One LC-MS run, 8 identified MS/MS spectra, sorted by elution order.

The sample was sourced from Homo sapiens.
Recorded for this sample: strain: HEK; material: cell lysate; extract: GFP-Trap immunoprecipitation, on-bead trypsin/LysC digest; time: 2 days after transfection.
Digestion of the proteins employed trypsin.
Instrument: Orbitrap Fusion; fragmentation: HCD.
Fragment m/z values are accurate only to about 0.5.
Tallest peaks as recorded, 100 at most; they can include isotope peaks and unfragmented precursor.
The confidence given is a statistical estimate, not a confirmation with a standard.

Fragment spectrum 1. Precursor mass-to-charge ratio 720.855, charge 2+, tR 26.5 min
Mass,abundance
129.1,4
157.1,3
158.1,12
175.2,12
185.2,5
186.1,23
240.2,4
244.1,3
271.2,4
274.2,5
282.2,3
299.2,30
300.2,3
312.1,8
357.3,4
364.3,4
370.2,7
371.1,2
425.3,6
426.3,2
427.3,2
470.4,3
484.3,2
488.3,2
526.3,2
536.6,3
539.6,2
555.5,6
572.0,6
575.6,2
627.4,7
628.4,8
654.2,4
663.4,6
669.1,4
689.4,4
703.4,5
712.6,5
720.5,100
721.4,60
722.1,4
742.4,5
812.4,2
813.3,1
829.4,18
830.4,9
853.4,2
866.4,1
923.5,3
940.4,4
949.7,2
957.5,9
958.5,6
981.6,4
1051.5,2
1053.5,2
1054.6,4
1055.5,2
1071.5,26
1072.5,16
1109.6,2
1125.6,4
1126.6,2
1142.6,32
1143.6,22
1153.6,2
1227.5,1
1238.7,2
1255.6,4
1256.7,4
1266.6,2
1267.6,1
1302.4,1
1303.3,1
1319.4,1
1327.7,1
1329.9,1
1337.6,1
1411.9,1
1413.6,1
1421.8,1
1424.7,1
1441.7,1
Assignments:
y10	1142.6
b3	299.2
y9	1071.5
b2	186.1
y10 M+1	1143.6
y7	829.4
y9 M+1	1072.5
y1	175.2
a2	158.1
y8	957.5
y7 M+1	830.4
y11^2	628.4
y2	312.1
b4	370.2
y5	627.4
y10^2	572.0
y3	425.3
y8 M+1	958.5
y6	742.4
y9-NH3	1054.6
a3	271.2
y11	1255.6
y10-NH3	1125.6
y11 M+1	1256.7
y8-NH3	940.4
y1-H2O	157.1
b3-NH3	282.2
y9^2	536.6
y8-H2O^2	470.4
y9-NH3 M+1	1055.5
b4 M+1	371.1
y10-NH3 M+1	1126.6
y9-H2O	1053.5
b5	484.3
y3 M+1	426.3
b12	1266.6
y7-NH3	812.4
b12 M+1	1267.6
Match: NALANQSDCVLHR (90%)
From protein: Anaphase-promoting complex subunit 7 (ANAPC7, Q9UJX3); Position in protein: 467-479; Neutral mass: 1439.695 Da

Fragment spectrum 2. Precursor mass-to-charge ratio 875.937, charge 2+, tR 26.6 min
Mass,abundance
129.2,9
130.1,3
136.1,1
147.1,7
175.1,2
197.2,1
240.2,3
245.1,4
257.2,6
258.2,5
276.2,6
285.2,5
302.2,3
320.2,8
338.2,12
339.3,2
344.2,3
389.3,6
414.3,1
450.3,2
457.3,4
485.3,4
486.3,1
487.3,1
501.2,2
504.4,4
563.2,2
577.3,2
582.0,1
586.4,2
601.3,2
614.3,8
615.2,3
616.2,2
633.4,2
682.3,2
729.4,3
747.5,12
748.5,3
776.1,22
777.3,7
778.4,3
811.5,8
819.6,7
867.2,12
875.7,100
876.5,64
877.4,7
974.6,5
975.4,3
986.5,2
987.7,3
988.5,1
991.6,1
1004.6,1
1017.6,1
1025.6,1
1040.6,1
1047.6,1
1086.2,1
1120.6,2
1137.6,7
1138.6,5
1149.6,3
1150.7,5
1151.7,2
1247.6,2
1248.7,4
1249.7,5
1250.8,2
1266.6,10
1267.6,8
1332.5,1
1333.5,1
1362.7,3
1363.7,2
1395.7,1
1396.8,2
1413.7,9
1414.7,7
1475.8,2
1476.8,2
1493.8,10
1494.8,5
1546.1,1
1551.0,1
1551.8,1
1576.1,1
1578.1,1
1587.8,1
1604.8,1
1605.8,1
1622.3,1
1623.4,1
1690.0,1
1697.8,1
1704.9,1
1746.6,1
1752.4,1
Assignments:
y12^2	776.1
y6	747.5
b3	338.2
p-H2O^2	867.2
y10	1266.6
y11	1413.7
y1-H2O	129.2
y10 M+1	1267.6
b3-H2O	320.2
b5	614.3
y11 M+1	1414.7
y9	1137.6
y1	147.1
y13^2	819.6
y2	276.2
y3	389.3
y9 M+1	1138.6
y10-NH3	1249.7
y8	974.6
y10-H2O	1248.7
y4	504.4
a4	457.3
b4	485.3
y6-H2O	729.4
b11	1362.7
y6 M+1	748.5
y8 M+1	975.4
a5	586.4
b8-H2O	986.5
y5	633.4
b12	1475.8
b10	1247.6
y9-NH3	1120.6
b11 M+1	1363.7
b12 M+1	1476.8
y10-NH3 M+1	1250.8
y4-NH3	487.3
b13	1604.8
b13 M+1	1605.8
b8	1004.6
immonium Y	136.1
y11-H2O	1395.7
b13-NH3	1587.8
Match: LSHFEYVKNEDLEK (98%)
Modifications: none; Molecular formula: C79H119N19O26; From protein: Activated CDC42 kinase 1 (TNK2, Q07912); Position in protein: 35-48; Neutral mass: 1749.859 Da; Order not shown by the fragments: V7-K8

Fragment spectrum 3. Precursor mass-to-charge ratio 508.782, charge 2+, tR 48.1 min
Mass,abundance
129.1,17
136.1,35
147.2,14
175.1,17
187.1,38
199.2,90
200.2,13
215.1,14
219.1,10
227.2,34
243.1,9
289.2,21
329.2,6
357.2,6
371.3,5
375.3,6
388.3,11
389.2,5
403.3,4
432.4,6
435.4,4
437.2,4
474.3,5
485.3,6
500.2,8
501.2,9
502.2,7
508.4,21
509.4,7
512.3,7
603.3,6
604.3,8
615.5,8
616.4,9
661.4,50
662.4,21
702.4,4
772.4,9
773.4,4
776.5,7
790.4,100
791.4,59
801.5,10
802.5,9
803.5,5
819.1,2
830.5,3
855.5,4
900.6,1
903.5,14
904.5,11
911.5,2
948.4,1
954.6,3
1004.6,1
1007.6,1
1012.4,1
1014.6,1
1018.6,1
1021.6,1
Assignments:
y8	790.4
a2	199.2
y8 M+1	791.4
y7	661.4
b2	227.2
y3	289.2
y7 M+1	662.4
y1	175.1
y9	903.5
y2-NH3	215.1
y4	388.3
y5	501.2
y8-H2O	772.4
y6	604.3
y4-NH3	371.3
Match: LLEGCLVGGR (90%)
From protein: NADH dehydrogenase [ubiquinone] flavoprotein 1, mitochondrial (NDUFV1, P49821); Position in protein: 138-147; Neutral mass: 1015.549 Da

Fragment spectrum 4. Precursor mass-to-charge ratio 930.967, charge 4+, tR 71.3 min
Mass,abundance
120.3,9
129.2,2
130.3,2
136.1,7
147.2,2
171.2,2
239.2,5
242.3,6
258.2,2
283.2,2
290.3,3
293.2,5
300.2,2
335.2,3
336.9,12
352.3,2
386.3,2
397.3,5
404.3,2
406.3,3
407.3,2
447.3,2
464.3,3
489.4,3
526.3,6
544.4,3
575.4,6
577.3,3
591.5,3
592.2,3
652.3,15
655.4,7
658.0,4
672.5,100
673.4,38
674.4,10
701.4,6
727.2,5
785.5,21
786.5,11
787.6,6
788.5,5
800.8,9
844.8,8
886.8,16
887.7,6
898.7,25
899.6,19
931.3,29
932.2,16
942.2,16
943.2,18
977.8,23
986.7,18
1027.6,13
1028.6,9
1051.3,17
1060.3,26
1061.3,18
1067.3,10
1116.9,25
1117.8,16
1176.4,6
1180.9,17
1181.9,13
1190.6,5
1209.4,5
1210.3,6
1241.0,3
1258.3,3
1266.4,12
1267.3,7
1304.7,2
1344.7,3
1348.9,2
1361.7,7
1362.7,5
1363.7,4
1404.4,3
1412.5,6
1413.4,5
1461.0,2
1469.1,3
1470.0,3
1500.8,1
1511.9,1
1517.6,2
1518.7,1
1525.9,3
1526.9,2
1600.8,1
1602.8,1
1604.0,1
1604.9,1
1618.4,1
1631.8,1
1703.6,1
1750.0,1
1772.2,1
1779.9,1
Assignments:
y6	672.5
y6 M+1	673.4
b19^2	1060.3
y8	898.7
b20^2	1116.9
b18-H2O^2	977.8
y7	785.5
b17^2	943.2
b18^2	986.7
b19-H2O^2	1051.3
b21^2	1180.9
b25^3	942.2
b16^2	886.8
y9	1027.6
y6^2	336.9
b23^2	1266.4
y7 M+1	786.5
immonium F	120.3
b14^2 or b22-H2O^3	800.8
y9 M+1	1028.6
b23^3	844.8
immonium Y	136.1
y6-NH3	655.4
y12	1361.7
y5	575.4
b25^2	1412.5
b13^2	727.2
b22^2	1209.4
y10	1190.6
y12 M+1	1362.7
b2	239.2
b26^2	1469.1
y12-NH3	1344.7
b4	489.4
y11	1304.7
y3	404.3
y2-H2O	258.2
y3-H2O	386.3
b3	352.3
y1	147.2
y15	1750.0
Match: HTIHIGKEGQHDVFGDISFLQGNYELLPGNQEK (99%)
Modifications: none; Molecular formula: C166H250N46O52; From protein: Cdc42 effector protein 3 (CDC42EP3, Q9UKI2); Position in protein: 40-72; Neutral mass: 3719.839 Da; Order not shown by the fragments: H1-T2, I5-V13, F14-D16, G29-N30, Q31-E32

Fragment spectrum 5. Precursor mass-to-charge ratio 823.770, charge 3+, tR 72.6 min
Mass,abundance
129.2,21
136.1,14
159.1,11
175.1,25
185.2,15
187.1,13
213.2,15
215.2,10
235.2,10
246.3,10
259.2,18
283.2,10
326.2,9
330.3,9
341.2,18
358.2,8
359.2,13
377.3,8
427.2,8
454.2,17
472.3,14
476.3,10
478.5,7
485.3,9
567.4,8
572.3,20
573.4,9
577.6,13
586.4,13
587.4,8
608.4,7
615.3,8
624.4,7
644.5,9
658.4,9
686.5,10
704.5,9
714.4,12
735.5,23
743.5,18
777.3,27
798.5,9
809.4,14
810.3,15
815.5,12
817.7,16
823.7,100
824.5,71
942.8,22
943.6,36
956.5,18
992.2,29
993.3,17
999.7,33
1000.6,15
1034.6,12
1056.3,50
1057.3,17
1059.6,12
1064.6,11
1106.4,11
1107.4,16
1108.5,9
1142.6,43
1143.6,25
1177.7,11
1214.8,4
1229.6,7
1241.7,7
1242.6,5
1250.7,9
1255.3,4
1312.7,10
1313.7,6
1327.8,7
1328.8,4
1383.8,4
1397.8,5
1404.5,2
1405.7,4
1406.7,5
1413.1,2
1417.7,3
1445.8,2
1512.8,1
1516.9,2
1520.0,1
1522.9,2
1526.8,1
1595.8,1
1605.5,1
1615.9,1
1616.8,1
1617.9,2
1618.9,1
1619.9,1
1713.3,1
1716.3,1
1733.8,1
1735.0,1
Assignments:
y21^2	1056.3
y11	1142.6
y20^2	999.7
y1	175.1
y11 M+1	1143.6
y5	572.3
b4-H2O	341.2
b5-H2O	454.2
b5	472.3
y16^2	809.4
b4	359.2
y13	1312.7
y5 M+1	573.4
y7	798.5
b6-H2O	567.4
b13^2	615.3
b7-H2O	624.4
b14	1327.8
y12	1241.7
y13 M+1	1313.7
y12 M+1	1242.6
b15-H2O	1406.7
y14	1383.8
b14 M+1	1328.8
y16	1617.9
y16 M+1	1618.9
Match: SGLTLLGPLPHAAVPCSGPEPTAQR (90%)
From protein: Espin-like protein (ESPNL, Q6ZVH7); Position in protein: 943-967; Neutral mass: 2468.288 Da

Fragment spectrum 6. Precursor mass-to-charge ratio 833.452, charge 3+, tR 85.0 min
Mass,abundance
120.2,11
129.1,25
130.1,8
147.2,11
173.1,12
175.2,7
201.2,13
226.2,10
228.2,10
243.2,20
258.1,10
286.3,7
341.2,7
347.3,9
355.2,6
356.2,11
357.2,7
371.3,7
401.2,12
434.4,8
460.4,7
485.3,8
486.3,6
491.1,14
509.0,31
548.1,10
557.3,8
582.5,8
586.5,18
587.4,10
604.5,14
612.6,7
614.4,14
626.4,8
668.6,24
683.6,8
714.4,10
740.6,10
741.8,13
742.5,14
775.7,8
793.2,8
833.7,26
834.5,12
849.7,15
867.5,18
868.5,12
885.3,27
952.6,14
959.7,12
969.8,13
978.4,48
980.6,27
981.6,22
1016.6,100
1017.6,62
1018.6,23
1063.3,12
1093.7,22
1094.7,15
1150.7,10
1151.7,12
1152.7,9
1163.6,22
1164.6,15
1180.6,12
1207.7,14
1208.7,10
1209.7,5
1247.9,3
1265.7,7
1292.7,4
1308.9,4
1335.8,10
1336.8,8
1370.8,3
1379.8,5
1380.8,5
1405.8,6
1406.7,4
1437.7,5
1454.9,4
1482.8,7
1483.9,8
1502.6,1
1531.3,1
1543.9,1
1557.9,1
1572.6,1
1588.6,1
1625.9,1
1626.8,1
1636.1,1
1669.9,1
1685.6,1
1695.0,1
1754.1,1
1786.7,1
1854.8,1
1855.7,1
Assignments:
y9	1016.6
y9 M+1	1017.6
y9^2	509.0
b9	980.6
y1-H2O	129.1
b12^2	668.6
b10	1093.7
y10	1163.6
b9 M+1	981.6
b8	867.5
y10 M+1	1164.6
b10 M+1	1094.7
a9	952.6
b5	614.4
b9^2	491.1
b11^2	604.5
b11	1207.7
b2	201.2
b13^2	741.8
b8 M+1	868.5
a2	173.1
y1	147.2
b6^2	356.2
immonium F	120.2
b11 M+1	1208.7
b12	1335.8
y2-H2O	228.2
y3	347.3
b8^2	434.4
b12 M+1	1336.8
y10^2	582.5
b13 M+1	1483.9
y4	460.4
b13	1482.8
y12	1405.8
a13	1454.9
y12 M+1	1406.7
Match: LSQERPGVLLNQFPCENLLTVK (90%)
From protein: Tubulin--tyrosine ligase-like protein 12 (TTLL12, Q14166); Position in protein: 347-368; Neutral mass: 2497.334 Da

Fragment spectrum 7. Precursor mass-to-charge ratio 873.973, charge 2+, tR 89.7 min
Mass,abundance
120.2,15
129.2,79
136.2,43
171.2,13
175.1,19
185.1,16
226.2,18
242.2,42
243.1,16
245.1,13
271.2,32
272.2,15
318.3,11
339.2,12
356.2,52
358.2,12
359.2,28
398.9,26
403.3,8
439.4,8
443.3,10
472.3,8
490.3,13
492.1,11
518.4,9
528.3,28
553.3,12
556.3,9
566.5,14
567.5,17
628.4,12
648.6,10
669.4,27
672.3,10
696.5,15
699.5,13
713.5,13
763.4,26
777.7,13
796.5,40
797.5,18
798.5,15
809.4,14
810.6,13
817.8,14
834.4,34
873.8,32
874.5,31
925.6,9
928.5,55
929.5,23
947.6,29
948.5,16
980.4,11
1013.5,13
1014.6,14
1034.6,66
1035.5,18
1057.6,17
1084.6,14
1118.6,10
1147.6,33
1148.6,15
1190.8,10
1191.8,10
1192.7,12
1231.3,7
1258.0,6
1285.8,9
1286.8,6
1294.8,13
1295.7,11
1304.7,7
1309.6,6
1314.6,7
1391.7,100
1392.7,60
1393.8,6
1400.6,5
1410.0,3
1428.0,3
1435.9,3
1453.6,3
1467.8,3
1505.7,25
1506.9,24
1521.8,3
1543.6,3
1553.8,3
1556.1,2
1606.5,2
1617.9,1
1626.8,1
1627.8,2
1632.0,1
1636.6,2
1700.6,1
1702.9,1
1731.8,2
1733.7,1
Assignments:
y13	1391.7
y10	1034.6
y13 M+1	1392.7
b3	356.2
b2	242.2
y8	834.4
y11	1147.6
y9	947.6
y3	359.2
b10^2	528.3
y7	763.4
y14	1505.7
y14 M+1	1506.9
y1	175.1
y10 M+1	1035.5
y9 M+1	948.5
y11 M+1	1148.6
immonium F	120.2
y13^2 or b6-NH3	696.5
y2-NH3	245.1
b6	713.5
y12	1294.8
y4	490.3
b3-NH3	339.2
y12 M+1	1295.7
y4-H2O	472.3
b14-H2O	1467.8
Match: IKNPFLSLAACVMPSR (90%)
From protein: Stalled ribosome sensor GCN1 (GCN1, Q92616); Position in protein: 897-912; Neutral mass: 1745.931 Da

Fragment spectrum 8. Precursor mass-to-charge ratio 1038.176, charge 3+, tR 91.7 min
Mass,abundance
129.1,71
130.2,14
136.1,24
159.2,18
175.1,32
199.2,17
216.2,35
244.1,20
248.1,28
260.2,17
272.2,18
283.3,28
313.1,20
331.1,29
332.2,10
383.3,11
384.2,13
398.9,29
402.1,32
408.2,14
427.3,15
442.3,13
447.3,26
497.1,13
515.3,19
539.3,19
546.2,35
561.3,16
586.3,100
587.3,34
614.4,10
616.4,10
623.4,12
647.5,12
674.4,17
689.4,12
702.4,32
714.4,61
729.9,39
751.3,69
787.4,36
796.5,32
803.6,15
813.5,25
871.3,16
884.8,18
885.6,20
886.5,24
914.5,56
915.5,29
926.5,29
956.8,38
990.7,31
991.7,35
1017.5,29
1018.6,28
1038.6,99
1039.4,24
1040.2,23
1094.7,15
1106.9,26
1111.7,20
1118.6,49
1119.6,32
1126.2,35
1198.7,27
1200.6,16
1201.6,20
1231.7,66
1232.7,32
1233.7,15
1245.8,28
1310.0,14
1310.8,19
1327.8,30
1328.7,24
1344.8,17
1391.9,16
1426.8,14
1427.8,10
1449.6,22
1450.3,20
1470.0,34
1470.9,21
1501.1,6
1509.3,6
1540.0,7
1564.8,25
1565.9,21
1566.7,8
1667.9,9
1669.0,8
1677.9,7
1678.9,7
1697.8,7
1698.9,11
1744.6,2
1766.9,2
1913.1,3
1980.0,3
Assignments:
y12	1231.7
y9	914.5
y11	1118.6
y18^2	956.8
b2	216.2
b26^2	1470.0
y1	175.1
y11 M+1	1119.6
y12 M+1	1232.7
b3	331.1
y10	1017.5
y9 M+1	915.5
b4^2	248.1
y22^2	1245.8
y20^2	1106.9
y15	1564.8
immonium Y	136.1
y25^2	1449.6
y15 M+1	1565.9
b3-H2O	313.1
b9	1201.6
immonium W	159.2
b14^2	884.8
y13	1344.8
b2-NH3	199.2
y24^2	1391.9
b13^2	803.6
y23^2	1310.0
b5	623.4
y6	616.4
y16	1677.9
y16 M+1	1678.9
Match: SKDYEFMWNPHLGYILTCPSNLGTGLR (90%)
From protein: Creatine kinase B-type (CKB, P12277); Position in protein: 266-292; Neutral mass: 3111.506 Da